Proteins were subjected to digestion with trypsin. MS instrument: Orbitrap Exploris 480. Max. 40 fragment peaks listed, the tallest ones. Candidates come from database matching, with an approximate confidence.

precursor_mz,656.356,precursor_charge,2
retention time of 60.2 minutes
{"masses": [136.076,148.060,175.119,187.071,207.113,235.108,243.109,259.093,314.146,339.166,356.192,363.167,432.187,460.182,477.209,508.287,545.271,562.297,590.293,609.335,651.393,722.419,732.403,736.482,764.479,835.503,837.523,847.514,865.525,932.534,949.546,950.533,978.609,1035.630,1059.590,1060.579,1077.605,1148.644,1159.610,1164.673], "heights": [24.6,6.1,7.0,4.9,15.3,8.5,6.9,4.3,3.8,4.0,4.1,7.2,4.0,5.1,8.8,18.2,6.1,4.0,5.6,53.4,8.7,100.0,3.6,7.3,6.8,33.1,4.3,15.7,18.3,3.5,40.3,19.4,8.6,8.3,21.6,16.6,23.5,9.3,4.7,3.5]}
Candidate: YAQNIITGYIR (secure, 99%)
Modified residues: none
Molecular formula: C60H94N16O17
Theoretical neutral mass: 1310.6983 Da
Peak labels: y_6 (722.42) | y_5 (609.34) | y_8 (949.55) | y_7 (835.50) | imm. Y (136.08) | y_9 (1077.61) | y_9-H2O (1059.59) | y_4 (508.29) | y_9-NH3 (1060.58) | a_2 (207.11) | y_10 (1148.64) | b_4 (477.21) | b_2 (235.11) | b_3 (363.17) | y_1 (175.12) | internal-QN (243.11) | b_5 (590.29) | b_4-NH3 (460.18) | internal-QNI (356.19) | a_5 (562.30) | internal-AQN (314.15)